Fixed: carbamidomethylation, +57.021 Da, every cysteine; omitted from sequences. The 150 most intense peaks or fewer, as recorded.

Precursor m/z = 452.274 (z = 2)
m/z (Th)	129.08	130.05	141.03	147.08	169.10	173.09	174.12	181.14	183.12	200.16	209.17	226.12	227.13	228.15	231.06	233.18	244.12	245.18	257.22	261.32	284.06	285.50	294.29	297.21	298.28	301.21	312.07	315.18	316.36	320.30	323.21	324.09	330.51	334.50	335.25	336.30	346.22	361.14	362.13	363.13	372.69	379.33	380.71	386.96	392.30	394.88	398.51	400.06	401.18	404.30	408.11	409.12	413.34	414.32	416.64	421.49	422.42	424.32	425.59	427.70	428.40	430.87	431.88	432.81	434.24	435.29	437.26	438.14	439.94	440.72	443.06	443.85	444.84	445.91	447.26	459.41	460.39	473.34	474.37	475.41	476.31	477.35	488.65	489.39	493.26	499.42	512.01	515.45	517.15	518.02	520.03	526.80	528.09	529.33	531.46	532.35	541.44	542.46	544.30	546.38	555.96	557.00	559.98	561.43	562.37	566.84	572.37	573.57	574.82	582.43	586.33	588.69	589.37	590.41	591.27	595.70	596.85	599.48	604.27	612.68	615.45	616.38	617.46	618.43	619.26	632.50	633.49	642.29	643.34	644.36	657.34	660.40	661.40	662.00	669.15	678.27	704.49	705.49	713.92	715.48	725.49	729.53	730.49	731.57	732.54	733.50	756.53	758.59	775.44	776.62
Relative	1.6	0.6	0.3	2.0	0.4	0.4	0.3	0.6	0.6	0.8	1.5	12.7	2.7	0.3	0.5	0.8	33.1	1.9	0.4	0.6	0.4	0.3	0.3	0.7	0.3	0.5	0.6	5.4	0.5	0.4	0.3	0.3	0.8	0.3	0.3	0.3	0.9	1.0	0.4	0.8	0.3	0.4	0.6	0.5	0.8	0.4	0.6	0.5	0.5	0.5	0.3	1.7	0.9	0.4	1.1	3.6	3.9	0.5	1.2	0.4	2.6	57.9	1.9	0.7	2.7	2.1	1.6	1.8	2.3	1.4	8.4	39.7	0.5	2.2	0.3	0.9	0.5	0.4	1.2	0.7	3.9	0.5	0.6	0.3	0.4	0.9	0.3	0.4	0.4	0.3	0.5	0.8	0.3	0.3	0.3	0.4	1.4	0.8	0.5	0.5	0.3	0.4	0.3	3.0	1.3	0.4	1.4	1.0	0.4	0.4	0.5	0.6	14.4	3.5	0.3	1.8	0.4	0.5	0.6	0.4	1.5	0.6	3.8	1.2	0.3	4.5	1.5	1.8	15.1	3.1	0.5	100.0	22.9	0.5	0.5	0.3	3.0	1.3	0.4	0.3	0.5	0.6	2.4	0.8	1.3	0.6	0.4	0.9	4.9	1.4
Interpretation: [Carbamyl]-RYILAPK
Estimated confidence: 0.85
Modified residues: carbamylation on the N-terminus; Chemical formula: C42H70N12O10; Monoisotopic mass: 902.5338 Da; Bonds covered: 5 of 6; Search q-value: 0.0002; Source protein: Large ribosomal subunit protein uL2 (rplB, P42919); Position in protein: 102-108; Protein's organism: Bacillus subtilis; Measured neutral mass: 902.533 Da; Order taken from the database: Y2-I3
Identified fragments: 147.08 (y1), 244.12 (y2), 315.18 (y3), 428.40 (y4), 704.49 (y6), 476.31 (b3), 589.37 (b4), 660.40 (b5), 226.12 (y2-H2O), 643.34 (b5-NH3), 561.43 (a4), 632.50 (a5), 443.06 (parent-H2O++), 477.35 (b3 M+1), 590.41 (b4 M+1), 644.36 (b5-NH3 M+1), 661.40 (b5 M+1), 705.49 (y6 M+1)

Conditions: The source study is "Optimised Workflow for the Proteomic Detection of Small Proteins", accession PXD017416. Species of origin: Bacillus subtilis subsp. subtilis str. 168. Conditions of this sample: strain: 168 trp+; material: cells; extract: Lys-C digest; method: LTQ Orbitrap Elite, CID. Peptides were fragmented with CID. Fragment tolerance: 0.5 m/z.